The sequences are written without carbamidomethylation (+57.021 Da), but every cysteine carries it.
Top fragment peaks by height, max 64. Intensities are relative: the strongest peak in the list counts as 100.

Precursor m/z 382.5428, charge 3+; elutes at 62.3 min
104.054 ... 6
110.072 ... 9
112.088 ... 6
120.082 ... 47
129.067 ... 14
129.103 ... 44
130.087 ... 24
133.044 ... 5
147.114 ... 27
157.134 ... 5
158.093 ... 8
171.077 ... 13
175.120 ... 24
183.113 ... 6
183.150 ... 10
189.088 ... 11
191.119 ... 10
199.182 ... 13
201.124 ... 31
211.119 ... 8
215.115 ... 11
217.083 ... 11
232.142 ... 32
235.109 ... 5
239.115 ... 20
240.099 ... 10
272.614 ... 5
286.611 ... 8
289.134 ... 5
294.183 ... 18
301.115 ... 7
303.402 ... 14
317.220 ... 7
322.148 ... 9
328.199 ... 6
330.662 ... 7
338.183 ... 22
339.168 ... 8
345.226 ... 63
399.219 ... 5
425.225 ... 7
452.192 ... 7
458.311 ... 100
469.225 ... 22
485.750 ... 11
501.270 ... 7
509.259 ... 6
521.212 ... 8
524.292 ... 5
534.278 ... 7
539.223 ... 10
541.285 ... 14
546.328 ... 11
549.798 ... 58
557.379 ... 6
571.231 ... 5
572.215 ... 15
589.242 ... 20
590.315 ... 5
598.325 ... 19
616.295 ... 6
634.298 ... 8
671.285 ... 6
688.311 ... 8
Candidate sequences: {"CKDQGVLLGR": "98%"}
Chemical formula: C47H84N16O15S; Theoretical neutral mass: 1144.6023 Da; Precursor mass error: +3.7 ppm; Intensity explained: 35%; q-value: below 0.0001
Interpreted peaks: 458.311 -> y4; 345.226 -> y3; 232.142 -> y2; 175.120 -> y1; 589.242 -> b5; 572.215 -> b5-NH3; 215.115 -> y2-NH3; 286.611 -> b5-NH3 2+; 158.093 -> y1-NH3; 688.311 -> b6; 301.115 -> int DQG; 328.199 -> y3-NH3; 557.379 -> y5; 671.285 -> b6-NH3; 112.088 -> R-NH3 immonium; 289.134 -> b2; 571.231 -> b5-H2O; 133.044 -> a1

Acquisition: Sample species: Drosophila melanogaster. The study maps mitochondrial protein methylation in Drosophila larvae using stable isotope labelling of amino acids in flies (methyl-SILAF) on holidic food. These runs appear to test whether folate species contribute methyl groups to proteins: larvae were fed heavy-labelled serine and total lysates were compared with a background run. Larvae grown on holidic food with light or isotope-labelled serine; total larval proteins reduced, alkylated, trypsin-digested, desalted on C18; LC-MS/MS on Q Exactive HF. The digest was prepared with trypsin. Fragmentation mode: HCD.